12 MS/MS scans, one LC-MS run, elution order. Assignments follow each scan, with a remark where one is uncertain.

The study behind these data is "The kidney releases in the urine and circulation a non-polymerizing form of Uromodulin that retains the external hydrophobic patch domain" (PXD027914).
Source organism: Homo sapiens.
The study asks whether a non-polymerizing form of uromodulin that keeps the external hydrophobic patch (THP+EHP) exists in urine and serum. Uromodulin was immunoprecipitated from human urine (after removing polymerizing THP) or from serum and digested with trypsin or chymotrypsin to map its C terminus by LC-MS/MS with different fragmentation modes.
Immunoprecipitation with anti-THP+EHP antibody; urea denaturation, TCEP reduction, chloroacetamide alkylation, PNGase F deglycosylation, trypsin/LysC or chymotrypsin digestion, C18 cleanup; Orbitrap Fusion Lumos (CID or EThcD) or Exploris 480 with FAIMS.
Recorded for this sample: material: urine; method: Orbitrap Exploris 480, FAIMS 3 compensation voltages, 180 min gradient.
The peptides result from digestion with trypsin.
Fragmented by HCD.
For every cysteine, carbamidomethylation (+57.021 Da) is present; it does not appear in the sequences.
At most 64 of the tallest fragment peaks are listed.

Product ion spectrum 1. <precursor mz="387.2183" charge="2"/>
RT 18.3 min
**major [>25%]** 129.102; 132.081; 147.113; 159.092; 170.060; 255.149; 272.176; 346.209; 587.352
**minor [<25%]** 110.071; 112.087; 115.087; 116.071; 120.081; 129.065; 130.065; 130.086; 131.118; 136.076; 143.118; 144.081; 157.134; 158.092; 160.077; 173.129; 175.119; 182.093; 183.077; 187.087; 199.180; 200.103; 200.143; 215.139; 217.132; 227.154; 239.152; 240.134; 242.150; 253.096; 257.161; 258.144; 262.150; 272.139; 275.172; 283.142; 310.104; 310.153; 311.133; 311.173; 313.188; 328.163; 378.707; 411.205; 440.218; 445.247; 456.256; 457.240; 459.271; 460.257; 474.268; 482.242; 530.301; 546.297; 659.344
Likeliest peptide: none found

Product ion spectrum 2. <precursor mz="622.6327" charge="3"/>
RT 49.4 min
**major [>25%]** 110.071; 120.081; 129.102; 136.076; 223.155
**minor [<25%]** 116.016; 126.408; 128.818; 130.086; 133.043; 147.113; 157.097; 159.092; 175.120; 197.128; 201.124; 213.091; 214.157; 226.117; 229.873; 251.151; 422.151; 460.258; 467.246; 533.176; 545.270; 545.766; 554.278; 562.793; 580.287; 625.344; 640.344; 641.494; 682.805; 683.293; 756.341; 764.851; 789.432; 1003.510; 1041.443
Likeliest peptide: no reliable match

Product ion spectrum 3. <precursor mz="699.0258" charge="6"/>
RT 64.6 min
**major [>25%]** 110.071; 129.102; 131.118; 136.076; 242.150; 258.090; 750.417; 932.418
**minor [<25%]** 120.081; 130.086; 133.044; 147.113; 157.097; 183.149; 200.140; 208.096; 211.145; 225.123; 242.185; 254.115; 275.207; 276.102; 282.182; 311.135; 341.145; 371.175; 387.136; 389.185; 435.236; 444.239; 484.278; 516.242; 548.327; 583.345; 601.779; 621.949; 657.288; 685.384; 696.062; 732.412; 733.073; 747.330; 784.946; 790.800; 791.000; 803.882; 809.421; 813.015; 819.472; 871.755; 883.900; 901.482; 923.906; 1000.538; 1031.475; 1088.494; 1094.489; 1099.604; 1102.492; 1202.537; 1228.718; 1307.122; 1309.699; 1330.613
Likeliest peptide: LQGSMLKPSSLVVVHPLAKPGADPCLYQNGGCEHICKK
Confidence in the match: fairly confident
Formula: C182H298N52O53S4; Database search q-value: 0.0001; Protein match: Pro-epidermal growth factor (EGF, P01133)
Assignments: 110.071 is imm(H); 129.102 is y_1-H2O; 130.086 is y_1-NH3; 133.044 is imm(C(cam)); 136.076 is imm(Y); 147.113 is y_1; 183.149 is PL-CO internal; 200.140 is AK internal; 211.145 is PL internal; 225.123 is b_2-NH3; 242.150 is b_2; 242.185 is LK internal; 258.090 is PC internal; 275.207 is y_2; 276.102 is GSM internal; 282.182 is PLA internal; 341.145 is PGAD internal; 371.175 is PCL internal; 389.185 is GSML internal; 435.236 is y_3; 484.278 is PSSLV internal; 516.242 is y_8++; 548.327 is y_4; 583.345 is PSSLVV internal; 601.779 is y_10++; 621.949 is y_15+++; 657.288 is y_11-NH3++; 685.384 is y_5; 747.330 is y_12++; 803.882 is y_13++; 871.755 is y_23+++; 883.900 is y_14++; 923.906 is y_15-NH3++; 932.418 is y_15++; 1031.475 is y_8; 1088.494 is y_9; 1102.492 is y_19++; 1202.537 is y_10; 1307.122 is y_23++; 1330.613 is y_11

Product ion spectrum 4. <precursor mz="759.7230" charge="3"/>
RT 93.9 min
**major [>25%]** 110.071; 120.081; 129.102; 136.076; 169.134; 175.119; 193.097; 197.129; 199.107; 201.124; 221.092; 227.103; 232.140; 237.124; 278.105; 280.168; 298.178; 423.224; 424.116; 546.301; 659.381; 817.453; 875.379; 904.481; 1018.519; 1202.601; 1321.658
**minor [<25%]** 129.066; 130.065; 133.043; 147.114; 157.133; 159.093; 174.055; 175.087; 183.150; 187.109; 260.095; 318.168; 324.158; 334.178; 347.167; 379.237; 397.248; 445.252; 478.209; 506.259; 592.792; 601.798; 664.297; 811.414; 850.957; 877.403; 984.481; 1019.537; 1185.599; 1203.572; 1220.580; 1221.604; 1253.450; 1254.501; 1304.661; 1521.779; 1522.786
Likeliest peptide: no confident match

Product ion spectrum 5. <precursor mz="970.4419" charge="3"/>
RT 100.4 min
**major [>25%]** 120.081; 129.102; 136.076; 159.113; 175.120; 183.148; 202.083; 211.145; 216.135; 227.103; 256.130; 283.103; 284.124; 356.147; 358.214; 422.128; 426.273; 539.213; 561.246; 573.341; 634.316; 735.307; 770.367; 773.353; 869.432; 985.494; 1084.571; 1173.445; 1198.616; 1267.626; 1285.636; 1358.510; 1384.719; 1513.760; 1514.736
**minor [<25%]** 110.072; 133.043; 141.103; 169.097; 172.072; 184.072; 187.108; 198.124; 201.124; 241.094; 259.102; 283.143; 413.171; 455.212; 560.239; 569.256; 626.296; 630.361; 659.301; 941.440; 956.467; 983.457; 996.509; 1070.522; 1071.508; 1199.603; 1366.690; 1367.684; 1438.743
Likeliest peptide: RLDLTYSFLGSQGIGQCYDSSPCER
Confidence in the match: fairly confident
Formula: C123H189N35O43S2; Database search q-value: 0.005; Protein match: Basement membrane-specific heparan sulfate proteoglycan core protein (HSPG2, P98160)
Assignments: 120.081 is imm(F); 133.043 is imm(C(cam)); 136.076 is imm(Y); 175.120 is y_1; 561.246 is y_4; 735.307 is y_6; 996.509 is b_8; 1173.445 is y_9; 1358.510 is y_11; 1438.743 is b_13

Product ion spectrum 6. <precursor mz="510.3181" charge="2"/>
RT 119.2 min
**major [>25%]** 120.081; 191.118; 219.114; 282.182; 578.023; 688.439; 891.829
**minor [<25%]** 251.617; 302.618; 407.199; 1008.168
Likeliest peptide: FALPALLFK
Confidence in the match: leaning
Assignments: 120.081 is imm(F); 191.118 is a_2; 219.114 is b_2; 282.182 is ALP internal; 688.439 is y_6

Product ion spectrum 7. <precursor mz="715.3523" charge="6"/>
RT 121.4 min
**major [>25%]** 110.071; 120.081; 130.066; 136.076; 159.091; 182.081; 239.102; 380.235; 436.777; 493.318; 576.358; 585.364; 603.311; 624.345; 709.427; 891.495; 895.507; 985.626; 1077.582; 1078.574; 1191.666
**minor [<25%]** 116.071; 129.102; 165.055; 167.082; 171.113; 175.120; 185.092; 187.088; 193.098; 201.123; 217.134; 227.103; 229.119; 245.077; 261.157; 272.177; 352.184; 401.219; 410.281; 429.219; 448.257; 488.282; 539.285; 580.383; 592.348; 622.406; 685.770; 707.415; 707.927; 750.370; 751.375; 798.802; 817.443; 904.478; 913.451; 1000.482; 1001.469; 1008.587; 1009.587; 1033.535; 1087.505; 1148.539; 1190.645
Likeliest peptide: RGVPVLHLIPSPFPEVWHTM(+15.99)DDNEENLDESTIDNLNK
Confidence in the match: fairly confident
Formula: C188H288N50O63S; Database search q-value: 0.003; Protein match: Glutaminyl-peptide cyclotransferase (QPCT, Q16769)
Assignments: 110.071 is imm(H); 120.081 is imm(F); 129.102 is y_1-H2O; 159.091 is imm(W); 167.082 is PS-H2O internal; 185.092 is PS internal; 201.123 is EV-CO internal; 227.103 is PE internal; 229.119 is EV internal; 245.077 is DE internal; 261.157 is y_2; 380.235 is b_7++; 436.777 is b_8++; 488.282 is y_4; 493.318 is b_9++; 576.358 is b_11-H2O++; 585.364 is b_11++; 603.311 is y_5; 622.406 is b_6; 707.415 is b_13++; 817.443 is y_7; 904.478 is y_8; 985.626 is b_9; 1033.535 is y_9; 1148.539 is y_10

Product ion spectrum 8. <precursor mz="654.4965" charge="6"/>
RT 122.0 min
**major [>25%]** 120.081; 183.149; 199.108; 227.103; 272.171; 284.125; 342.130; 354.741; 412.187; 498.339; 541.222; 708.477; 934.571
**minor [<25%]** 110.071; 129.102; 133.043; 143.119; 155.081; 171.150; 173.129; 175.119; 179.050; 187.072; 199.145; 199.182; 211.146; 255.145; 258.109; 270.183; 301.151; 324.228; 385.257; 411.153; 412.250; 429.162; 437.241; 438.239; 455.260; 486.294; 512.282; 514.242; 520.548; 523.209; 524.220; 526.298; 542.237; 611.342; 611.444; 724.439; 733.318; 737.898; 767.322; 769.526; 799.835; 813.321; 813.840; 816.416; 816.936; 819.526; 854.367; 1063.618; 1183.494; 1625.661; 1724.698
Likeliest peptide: VVAQGVGIPEDSIFTM(+15.99)ADRGECVPGEQEPEPILIPR
Confidence in the match: fairly confident
Formula: C170H273N45O57S2; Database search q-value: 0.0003; Protein match: Protein AMBP (AMBP, P02760)
Assignments: 120.081 is imm(F); 133.043 is imm(C(cam)); 155.081 is PG internal; 171.150 is a_2; 175.119 is y_1; 183.149 is IP-CO internal; 187.072 is AD internal; 199.108 is PE-CO internal; 199.145 is b_2; 211.146 is IP internal; 227.103 is PE internal; 255.145 is y_2-NH3; 258.109 is EQ internal; 270.183 is b_3; 272.171 is y_2; 284.125 is PGE internal; 324.228 is PIL internal; 342.130 is PED internal; 354.741 is y_6++; 385.257 is y_3; 429.162 is PEDS internal; 437.241 is PEPI internal; 438.239 is b_5-NH3; 455.260 is b_5; 498.339 is y_4; 541.222 is PGEQE internal; 611.342 is b_7; 708.477 is y_6; 724.439 is b_8; 737.898 is y_13++; 934.571 is y_8; 1063.618 is y_9

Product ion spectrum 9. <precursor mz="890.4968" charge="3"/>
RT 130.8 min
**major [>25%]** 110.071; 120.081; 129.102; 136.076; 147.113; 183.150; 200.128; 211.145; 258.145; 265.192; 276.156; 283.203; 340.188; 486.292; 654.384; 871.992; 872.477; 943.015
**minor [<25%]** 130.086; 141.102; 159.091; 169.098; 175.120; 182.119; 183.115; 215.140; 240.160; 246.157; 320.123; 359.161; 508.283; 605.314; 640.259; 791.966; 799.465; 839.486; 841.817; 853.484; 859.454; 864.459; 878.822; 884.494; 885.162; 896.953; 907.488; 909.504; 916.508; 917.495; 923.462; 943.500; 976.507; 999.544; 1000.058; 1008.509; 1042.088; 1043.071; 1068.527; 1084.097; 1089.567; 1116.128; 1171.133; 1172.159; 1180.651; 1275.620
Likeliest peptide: no confident match

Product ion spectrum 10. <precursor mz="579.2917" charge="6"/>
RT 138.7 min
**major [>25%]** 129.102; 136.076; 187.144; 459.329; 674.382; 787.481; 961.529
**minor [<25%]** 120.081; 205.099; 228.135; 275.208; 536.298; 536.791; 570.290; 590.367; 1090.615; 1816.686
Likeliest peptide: QVLDNLTMEKSDLEMQYETLQEELMALKK
Confidence in the match: tentative
Assignments: 129.102 is y_1-H2O; 136.076 is imm(Y); 228.135 is b_2; 275.208 is y_2; 459.329 is y_4; 536.298 is y_9-H2O++; 536.791 is y_9-NH3++; 570.290 is b_5; 590.367 is y_5; 961.529 is y_8

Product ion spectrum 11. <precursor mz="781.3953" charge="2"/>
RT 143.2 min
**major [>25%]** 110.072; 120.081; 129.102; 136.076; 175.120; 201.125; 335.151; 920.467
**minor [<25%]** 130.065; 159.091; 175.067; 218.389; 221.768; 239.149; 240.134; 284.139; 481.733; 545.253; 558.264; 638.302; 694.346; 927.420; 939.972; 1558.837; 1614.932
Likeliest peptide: no confident match

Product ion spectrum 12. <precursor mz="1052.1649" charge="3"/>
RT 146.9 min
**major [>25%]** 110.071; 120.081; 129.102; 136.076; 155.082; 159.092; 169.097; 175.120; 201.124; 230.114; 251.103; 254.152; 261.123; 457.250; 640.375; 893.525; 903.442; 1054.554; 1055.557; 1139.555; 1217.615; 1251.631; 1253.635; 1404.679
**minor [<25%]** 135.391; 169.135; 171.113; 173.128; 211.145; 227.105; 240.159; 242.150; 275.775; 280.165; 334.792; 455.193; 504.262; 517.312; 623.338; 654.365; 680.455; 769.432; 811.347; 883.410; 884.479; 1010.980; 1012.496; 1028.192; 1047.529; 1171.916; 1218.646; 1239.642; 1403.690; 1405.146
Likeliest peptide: no peptide assigned